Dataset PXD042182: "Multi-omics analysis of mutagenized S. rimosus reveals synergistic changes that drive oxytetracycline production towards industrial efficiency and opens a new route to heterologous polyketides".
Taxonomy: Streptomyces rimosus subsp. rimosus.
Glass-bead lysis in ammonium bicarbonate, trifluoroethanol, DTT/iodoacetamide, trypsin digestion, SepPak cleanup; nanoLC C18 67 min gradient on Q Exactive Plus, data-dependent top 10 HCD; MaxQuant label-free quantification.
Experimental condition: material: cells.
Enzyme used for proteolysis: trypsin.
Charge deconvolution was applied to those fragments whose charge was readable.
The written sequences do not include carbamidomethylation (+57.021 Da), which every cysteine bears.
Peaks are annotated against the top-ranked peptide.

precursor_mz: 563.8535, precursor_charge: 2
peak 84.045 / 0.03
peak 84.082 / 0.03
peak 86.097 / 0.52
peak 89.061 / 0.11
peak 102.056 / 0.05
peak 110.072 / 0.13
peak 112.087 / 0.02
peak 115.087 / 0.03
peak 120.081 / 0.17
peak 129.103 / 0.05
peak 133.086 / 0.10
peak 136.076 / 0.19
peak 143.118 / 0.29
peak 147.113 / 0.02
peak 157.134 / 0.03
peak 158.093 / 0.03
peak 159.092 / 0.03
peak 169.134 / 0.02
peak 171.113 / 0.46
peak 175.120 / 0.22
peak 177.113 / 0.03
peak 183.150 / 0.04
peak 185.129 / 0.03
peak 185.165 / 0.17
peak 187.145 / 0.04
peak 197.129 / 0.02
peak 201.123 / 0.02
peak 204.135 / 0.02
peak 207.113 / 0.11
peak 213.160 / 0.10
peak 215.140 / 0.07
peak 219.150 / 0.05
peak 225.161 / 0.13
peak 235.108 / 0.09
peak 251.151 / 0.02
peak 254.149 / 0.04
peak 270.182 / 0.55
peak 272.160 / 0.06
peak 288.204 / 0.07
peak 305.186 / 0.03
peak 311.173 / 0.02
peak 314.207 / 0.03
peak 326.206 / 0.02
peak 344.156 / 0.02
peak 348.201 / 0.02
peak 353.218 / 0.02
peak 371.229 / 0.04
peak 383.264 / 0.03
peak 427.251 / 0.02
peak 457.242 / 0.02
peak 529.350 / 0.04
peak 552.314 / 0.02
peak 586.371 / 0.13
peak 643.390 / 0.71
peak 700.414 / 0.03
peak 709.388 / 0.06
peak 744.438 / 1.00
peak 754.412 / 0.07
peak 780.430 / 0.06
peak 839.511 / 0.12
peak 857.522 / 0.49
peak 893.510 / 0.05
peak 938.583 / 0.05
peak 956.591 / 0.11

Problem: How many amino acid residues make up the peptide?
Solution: 12 residues.

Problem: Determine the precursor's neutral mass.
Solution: 1125.692 Da, which is the difference m/z − 1.00728 multiplied by 2.

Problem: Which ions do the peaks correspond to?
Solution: y1 +R 175.120, y2 +L 288.204, y5 +GAL 529.350, y6 +G 586.371, y7 +G 643.390, y8 +T 744.438, y9 +L 857.522, y10 +V 956.591, b2 +GI 171.113, b3 +V 270.182, b4 +L 383.264, y1-NH3 158.093, y10-H2O 938.583, a2 143.118, int(AL-CO) 157.134, int(AL) 185.129, int(IV-CO) 185.165, int(LT-CO) 187.145, int(LT-H2O) 197.129, int(IV) 213.160, int(LT) 215.140, int(LTG-H2O) 254.149, int(LTG) 272.160, int(VLT) 314.207, int(VLTG) 371.229, L/I immonium 86.097, R-NH3 immonium 112.087

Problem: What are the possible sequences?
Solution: GIVLTGGGALLR - confident

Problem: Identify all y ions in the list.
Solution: y1, y2, y5, y6, y7, y8, y9 and y10.